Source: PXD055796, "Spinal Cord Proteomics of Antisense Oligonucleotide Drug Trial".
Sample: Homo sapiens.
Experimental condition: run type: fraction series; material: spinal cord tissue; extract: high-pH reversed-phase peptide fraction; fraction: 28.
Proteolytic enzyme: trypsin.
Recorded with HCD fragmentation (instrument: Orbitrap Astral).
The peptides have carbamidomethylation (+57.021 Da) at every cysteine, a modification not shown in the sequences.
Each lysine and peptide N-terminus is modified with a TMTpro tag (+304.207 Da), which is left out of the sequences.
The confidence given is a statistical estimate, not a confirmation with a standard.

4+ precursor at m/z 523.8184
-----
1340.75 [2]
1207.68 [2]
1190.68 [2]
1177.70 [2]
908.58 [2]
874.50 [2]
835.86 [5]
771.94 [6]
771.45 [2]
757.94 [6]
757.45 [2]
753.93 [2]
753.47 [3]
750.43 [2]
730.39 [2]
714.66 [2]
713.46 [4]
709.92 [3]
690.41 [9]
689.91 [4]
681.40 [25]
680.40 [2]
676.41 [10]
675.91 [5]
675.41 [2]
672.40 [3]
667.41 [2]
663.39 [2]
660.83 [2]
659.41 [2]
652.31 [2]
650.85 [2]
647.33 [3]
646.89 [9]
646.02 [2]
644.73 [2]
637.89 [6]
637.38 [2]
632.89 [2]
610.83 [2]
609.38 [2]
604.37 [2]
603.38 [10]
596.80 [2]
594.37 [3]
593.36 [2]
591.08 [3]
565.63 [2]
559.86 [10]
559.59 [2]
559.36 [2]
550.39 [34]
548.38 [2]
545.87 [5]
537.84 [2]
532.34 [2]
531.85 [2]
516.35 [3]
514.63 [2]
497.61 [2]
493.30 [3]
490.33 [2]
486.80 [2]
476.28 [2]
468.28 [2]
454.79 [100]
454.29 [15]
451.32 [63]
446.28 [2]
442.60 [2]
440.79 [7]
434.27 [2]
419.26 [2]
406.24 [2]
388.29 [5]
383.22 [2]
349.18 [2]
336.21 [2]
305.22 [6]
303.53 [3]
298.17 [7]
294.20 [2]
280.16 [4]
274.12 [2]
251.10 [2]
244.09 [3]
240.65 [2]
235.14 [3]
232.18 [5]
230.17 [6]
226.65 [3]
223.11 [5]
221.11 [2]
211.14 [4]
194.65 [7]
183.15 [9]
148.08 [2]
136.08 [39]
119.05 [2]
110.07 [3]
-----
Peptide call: NGKPISSSYVK (confidence 99%)
Formula: C76[13C]21H161N17[15N]6O26 | Calculated mass: 2091.2510 Da | Precursor mass error: -3.1 ppm | Backbone bonds with an ion: 9 of 10 | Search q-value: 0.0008 | Precursor neutral mass: 2091.244 Da | Residues whose order the peaks leave open: P4-I5
Fragment assignments: 136.08 [imm(Y)]; 183.15 [int. PI-28]; 211.14 [int. PI]; 223.11 [int. SY-28]; 251.10 [int. SY]; 280.16 [int. PIS-18]; 298.17 [int. PIS]; 305.22 [tag ion]; 419.26 [b1]; 446.28 [b3-17(2+)]; 451.32 [y1]; 454.79 [b3(2+)]; 476.28 [b2]; 490.33 [int. GK]; 550.39 [y2]; 559.86 [b5(2+)]; 594.37 [b6-18(2+)]; 603.38 [b6(2+)]; 637.89 [b7-18(2+)]; 646.89 [b7(2+)]; 681.40 [b8-18(2+)]; 690.41 [b8(2+)]; 713.46 [y3]; 771.94 [b9(2+)]; 908.58 [b3]